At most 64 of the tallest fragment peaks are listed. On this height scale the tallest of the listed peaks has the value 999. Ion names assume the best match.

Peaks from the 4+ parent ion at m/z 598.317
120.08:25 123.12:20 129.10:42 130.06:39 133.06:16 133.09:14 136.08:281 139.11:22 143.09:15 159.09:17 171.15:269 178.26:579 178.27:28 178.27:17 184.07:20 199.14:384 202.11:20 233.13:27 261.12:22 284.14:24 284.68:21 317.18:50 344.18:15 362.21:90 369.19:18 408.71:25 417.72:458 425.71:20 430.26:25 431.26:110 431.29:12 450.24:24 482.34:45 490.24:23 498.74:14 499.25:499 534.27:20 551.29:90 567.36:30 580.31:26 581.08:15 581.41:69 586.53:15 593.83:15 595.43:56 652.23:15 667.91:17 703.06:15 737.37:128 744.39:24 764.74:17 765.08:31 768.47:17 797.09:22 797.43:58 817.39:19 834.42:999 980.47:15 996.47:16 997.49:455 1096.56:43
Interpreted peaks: 120.08 = immonium F, 136.08 = immonium Y, 171.15 = a2, 199.14 = b2, 261.12 = y2, 593.83 = prec-H2O(4+), 817.39 = b8-H2O, 834.42 = y7, 980.47 = y8-NH3, 997.49 = y8, 1096.56 = y9
Peptide matches:
- VVLDHCPAFRRVYLPYVTNQ, 75%
- something else, 25%

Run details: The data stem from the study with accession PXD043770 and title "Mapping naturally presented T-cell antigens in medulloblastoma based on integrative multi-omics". Sample from Homo sapiens. Sample conditions: material: brain tumor tissue; clinical group: medulloblastoma; extract: HLA class II immunoprecipitation (Tü39 and L243). The workflow contained no protease digestion step. These are HCD spectra acquired on Orbitrap Fusion Lumos.